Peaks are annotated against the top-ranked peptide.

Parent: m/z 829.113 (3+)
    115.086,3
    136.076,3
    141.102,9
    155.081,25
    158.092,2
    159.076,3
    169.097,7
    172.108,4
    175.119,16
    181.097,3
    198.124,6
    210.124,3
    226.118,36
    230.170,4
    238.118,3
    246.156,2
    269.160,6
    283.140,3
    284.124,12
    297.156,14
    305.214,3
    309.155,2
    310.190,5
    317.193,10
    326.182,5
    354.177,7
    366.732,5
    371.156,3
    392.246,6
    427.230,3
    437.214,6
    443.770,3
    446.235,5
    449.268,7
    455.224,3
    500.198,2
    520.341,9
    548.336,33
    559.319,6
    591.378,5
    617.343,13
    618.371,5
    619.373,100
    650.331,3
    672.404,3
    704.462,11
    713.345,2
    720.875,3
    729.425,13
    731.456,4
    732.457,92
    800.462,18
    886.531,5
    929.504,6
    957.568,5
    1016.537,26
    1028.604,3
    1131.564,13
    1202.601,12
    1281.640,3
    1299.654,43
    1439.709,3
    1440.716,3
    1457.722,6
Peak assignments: int. PA-CO = 141.102, int. PG = 155.081, y1-NH3+ = 158.092, int. GT = 159.076, int. PA = 169.097, y1+ = 175.119, int. PGA = 226.118, y2+ = 246.156, int. PAD = 284.124, int. PGAA = 297.156, tag ion = 305.214, y3+ = 317.193, int. PGAAG = 354.177, int. PADS = 371.156, b1+ = 392.246, y4+ = 446.235, b2+ = 449.268, int. PGAAGT = 455.224, int. PADSE = 500.198, a3+ = 520.341, b3+ = 548.336, y5+ = 559.319, a4+ = 591.378, b4+ = 619.373, y13++ = 650.331, y6+ = 672.404, a5+ = 704.462, y7+ = 729.425, b5+ = 732.457, y8+ = 800.462, b7+ = 886.531, y9+ = 929.504, b8+ = 957.568, y10+ = 1016.537, b9+ = 1028.604, y11+ = 1131.564, y12+ = 1202.601, y13-H2O+ = 1281.640, y13+ = 1299.654, y15-H2O+ = 1439.709, y15-H2O+ M+1 = 1440.716, y15+ = 1457.722
Peptide call: (+304.21)-SGVALPGAAGTPADSEAGLLEAAR
Est. probability: 99%
Chemical formula: C100[13C]7H178N28[15N]2O37; Theoretical neutral mass: 2484.3145 Da; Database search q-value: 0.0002; Taxon: Homo sapiens; Measured neutral mass: 2484.317 Da; Residues whose order the peaks leave open: P6-G7, G10-T11

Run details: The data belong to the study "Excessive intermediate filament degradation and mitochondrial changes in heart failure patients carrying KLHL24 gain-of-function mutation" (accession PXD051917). Source species: Homo sapiens. The digest was prepared with trypsin. Instrument used: Orbitrap Exploris 480. Fragmentation used: HCD.